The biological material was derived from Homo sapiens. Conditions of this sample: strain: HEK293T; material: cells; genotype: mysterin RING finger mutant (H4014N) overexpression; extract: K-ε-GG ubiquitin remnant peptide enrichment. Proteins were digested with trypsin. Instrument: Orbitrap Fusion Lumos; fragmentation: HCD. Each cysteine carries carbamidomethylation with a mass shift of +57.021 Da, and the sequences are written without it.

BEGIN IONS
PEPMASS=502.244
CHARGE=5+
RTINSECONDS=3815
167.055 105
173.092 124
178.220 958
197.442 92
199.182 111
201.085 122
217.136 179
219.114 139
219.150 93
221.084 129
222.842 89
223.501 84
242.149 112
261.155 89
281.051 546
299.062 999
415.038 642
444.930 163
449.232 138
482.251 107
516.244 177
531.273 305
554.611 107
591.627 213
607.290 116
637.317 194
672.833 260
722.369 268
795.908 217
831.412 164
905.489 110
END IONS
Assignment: MLQGESAEAFVAK(gg)HAMHQTGHL
Posterior probability: 90%
Modifications: a diglycine remnant of ubiquitin on K13; Formula: C107H167N33O33S2; Calculated monoisotopic mass: 2506.1845 Da; Matched intensity: 22%; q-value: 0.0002; Protein: U3 small nucleolar RNA-associated protein 6 homolog (UTP6, Q9NYH9); Protein positions: 576-597; Organism: Homo sapiens; Precursor neutral mass: 2506.184 Da; Stretches of unproven order: M1-E8, H14-L22
Peaks accounted for:
mz,ion
516.244,y(9)(2+)
637.317,y(10)(2+)
672.833,y(11)(2+)
722.369,y(12)(2+)
795.908,y(13)(2+)
831.412,y(14)(2+)
554.611,y(14)(3+)
217.136,a(2)